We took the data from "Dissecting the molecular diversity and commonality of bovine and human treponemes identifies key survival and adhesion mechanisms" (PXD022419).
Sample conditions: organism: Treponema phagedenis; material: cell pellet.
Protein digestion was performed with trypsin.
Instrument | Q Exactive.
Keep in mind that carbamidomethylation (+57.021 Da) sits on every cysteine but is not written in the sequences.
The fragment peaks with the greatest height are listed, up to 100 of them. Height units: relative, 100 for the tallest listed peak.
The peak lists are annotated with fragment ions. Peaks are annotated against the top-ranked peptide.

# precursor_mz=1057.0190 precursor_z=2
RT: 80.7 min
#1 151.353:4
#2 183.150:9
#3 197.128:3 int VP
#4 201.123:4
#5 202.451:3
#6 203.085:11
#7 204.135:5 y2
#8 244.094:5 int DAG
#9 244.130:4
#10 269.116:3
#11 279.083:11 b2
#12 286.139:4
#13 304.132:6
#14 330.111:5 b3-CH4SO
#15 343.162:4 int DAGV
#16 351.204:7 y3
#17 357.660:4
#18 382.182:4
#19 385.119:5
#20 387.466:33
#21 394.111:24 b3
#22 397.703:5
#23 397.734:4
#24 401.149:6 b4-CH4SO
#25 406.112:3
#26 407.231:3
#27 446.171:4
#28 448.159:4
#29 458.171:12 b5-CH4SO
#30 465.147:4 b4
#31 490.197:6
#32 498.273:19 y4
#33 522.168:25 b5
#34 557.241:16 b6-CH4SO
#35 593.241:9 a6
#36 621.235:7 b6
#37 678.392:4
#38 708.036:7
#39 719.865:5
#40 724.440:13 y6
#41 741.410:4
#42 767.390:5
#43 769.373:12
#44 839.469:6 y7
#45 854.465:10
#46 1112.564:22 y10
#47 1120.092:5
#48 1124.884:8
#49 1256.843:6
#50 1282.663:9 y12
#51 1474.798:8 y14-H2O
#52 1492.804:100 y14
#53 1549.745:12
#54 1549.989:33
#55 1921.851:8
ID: M(+15.99)MDAGVPIGLGTDDLLFFGK - 55%; or MM(+15.99)DAGVPIGLGTDDLLFFGK - 45%
The peaks do not settle the modification site.
Protein match: Adenosine deaminase (FUT82_15755, A0A0B7GX90)
Location: 253-272